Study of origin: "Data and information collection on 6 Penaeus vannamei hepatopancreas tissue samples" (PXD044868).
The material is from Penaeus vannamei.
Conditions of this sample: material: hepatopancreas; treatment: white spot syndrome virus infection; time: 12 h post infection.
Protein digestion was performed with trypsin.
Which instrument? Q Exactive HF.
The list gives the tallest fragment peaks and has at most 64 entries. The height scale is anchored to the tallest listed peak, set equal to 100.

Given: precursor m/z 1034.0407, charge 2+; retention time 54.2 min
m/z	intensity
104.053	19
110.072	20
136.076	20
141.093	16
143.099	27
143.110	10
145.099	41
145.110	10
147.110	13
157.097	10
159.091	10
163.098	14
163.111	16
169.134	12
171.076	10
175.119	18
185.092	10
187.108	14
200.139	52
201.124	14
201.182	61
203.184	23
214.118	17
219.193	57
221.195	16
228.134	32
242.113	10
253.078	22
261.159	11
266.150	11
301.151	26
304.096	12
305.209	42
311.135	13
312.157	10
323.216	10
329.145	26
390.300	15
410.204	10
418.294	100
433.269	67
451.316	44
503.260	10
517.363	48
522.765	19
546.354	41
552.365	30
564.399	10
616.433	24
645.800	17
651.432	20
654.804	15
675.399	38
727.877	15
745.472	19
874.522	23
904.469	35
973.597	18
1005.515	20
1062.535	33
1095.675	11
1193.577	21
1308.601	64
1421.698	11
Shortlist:
1. (+304.21)-QIEGGDTGMDLTSVNIL | 99%
Backbone bonds with an ion: 9 of 16; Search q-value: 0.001; Species: Penaeus vannamei; Neutral mass: 2066.067 Da; Order taken from the database: G4-D6, T12-L17
Peak identities: 104.05 immonium M; 301.15 int. SVN; 304.10 int. GMD; 433.27 b1; 546.35 b2; 675.40 b3; 904.47 b6; 1005.52 b7; 1062.54 b8; 1193.58 b9; 1308.60 b10; 1421.70 b11